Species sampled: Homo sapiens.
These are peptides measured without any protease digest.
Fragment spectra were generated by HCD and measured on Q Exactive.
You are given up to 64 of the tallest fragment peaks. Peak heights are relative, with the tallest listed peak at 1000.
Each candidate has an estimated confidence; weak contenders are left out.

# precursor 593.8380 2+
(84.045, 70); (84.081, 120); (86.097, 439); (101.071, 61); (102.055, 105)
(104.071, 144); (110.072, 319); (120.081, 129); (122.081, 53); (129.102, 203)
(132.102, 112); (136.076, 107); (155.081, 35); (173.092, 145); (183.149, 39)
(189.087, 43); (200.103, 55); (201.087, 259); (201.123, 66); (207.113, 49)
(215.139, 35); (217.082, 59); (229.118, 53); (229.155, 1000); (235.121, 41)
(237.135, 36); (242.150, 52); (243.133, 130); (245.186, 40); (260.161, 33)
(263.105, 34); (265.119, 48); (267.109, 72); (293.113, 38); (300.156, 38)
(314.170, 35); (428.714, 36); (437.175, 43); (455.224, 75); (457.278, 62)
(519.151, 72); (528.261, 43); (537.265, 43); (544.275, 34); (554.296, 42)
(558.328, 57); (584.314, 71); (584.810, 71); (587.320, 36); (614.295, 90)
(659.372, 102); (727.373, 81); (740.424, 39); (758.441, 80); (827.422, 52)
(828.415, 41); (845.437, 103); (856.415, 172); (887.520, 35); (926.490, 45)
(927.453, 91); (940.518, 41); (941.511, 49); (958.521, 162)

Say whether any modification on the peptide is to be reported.
No modification to report.

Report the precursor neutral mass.
By the relation M = (m/z − 1.00728) × 2, M is 1185.661 Da.

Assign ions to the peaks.
229.16 = y2, 86.10 = imm(L/I), 201.09 = b2, 958.52 = b9, 173.09 = a2, 84.08 = imm(K-NH3), 132.10 = y1, 102.06 = imm(E), 845.44 = b8, 84.05 = imm(E-H2O), 201.12 = VT internal, 457.28 = KSQI internal, 101.07 = imm(Q), 229.12 = EV internal, 827.42 = b8-H2O, 242.15 = QI internal, 940.52 = b9-H2O, 828.42 = b8-NH3, 300.16 = b3, 887.52 = y8

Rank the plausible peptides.
AEVTTKSQIPL, probability 99%

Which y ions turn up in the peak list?
y1, y2 and y8.

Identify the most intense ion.
The peak at m/z 229.155 is the ion y2, which here means the last 2 residues (PL), charge 1+.

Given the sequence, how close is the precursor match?
+0.8 ppm, based on a calculated m/z of 593.8375.

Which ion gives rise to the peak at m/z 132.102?
Peak m/z 132.102 -> y1: the last residue (L), charge 1+.